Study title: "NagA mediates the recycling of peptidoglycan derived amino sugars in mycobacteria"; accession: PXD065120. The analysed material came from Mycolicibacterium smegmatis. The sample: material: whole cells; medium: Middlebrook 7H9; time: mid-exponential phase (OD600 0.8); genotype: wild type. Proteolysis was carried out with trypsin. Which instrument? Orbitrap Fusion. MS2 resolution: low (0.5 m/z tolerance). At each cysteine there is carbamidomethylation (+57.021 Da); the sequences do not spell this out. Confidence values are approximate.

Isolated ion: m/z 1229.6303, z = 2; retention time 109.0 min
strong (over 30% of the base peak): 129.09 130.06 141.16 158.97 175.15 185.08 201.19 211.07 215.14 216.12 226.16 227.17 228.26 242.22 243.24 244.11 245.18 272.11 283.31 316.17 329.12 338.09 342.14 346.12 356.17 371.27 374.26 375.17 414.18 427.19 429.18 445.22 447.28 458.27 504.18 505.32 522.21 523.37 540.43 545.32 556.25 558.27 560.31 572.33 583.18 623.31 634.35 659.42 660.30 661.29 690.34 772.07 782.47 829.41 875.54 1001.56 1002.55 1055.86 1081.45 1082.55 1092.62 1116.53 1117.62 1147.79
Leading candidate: EIITTMLVNDLVDTAGISYAYR
Confidence in the match: 99%
Lower-ranked matches: none
PTMs: none; Elemental formula: C109H176N26O36S; Precursor error: -0.0 ppm; Bond coverage: 10 of 21; Protein match: NAD-specific glutamate dehydrogenase (gdh, A0R1C2); Species: Mycolicibacterium smegmatis; Measured neutral mass: 2457.246 Da; Residues whose order the peaks leave open: E1-I2, M6-V12, T14-A15, G16-I17, Y19-A20
Explained peaks:
| m/z | ion |
|---|---|
| 175.15 | y1 |
| 215.14 | a2 |
| 243.24 | b2 |
| 338.09 | y2 |
| 356.17 | b3 |
| 558.27 | b5 |
| 572.33 | y4 |
| 659.42 | y5 |
| 829.41 | y7 |
| 1001.56 | y9 |
| 1116.53 | y10 |